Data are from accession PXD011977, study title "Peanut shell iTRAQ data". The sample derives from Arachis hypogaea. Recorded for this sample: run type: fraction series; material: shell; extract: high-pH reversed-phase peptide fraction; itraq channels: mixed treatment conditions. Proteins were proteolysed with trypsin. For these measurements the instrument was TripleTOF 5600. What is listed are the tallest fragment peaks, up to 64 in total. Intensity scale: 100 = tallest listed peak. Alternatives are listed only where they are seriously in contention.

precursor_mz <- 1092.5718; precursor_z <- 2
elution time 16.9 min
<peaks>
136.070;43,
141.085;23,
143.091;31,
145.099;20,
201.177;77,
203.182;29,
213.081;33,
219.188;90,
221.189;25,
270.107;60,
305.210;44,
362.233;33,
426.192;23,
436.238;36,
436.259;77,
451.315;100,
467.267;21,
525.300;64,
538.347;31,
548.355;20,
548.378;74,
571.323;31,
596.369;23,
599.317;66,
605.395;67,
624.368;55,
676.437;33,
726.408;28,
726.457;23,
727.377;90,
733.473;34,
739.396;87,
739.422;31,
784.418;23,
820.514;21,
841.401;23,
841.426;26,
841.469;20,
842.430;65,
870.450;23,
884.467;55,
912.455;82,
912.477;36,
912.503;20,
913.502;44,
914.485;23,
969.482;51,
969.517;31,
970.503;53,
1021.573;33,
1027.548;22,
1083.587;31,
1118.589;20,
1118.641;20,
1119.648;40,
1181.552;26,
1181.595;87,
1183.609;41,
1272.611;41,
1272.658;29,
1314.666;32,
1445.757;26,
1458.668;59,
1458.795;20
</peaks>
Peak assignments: b(1) = 362.233, y(1) = 451.315, b(2) = 525.300, y(2) = 538.347, a(3) = 596.369, b(3) = 624.368, b(4) = 739.396, y(5) = 841.469, b(5) = 870.450, y(6) = 912.503, b(9) = 1272.611, y(10) = 1314.666, b(11) = 1458.668
Proposed sequence: [iTRAQ8plex]-GYVDMSTVDADTSSK[iTRAQ8plex]
How sure: secure, 99%
Modified residues: an iTRAQ 8-plex tag on the N-terminus and an iTRAQ 8-plex tag on K15
Elemental formula: C78[13C]14H150N22[15N]2O34S
Cleavages seen: 10 of 14
Protein match: Glyoxylate/succinic semialdehyde reductase (Ahy_A02g009788, A0A445EID0)
Residues: 89-103